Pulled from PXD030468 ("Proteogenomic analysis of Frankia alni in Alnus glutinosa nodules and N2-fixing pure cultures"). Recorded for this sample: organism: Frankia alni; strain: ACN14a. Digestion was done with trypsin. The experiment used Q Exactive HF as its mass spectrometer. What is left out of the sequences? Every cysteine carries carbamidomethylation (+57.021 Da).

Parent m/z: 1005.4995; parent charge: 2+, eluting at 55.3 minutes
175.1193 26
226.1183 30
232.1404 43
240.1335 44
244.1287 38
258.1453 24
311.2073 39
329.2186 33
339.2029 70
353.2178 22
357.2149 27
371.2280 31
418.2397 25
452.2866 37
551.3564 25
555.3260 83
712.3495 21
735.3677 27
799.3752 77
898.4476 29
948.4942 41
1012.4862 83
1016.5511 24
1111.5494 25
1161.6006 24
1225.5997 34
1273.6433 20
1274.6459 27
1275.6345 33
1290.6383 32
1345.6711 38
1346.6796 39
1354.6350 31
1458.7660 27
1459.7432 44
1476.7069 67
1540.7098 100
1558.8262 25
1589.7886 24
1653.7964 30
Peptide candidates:
#1 VASILGDENVNVSFM[+15.9949]SVGR: very strong
Mods: oxidation on M15
Molecular formula: C85H140N24O30S
Monoisotopic mass: 2008.9888 Da
Mass error: -2.2 ppm
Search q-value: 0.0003
Stretches of unproven order: V1-S3, L5-D7, F14-M15, S16-V17
Identified fragments: 175.1193 y1, 226.1183 int SVG-H2O, 232.1404 y2, 240.1335 b3-H2O, 244.1287 int SVG, 258.1453 b3, 353.2178 b4-H2O, 371.2280 b4, 418.2397 y4, 712.3495 y6, 799.3752 y7, 898.4476 y8, 948.4942 y9-CH4SO, 1012.4862 y9, 1111.5494 y10, 1161.6006 y11-CH4SO, 1225.5997 y11, 1290.6383 y12-CH4SO, 1354.6350 y12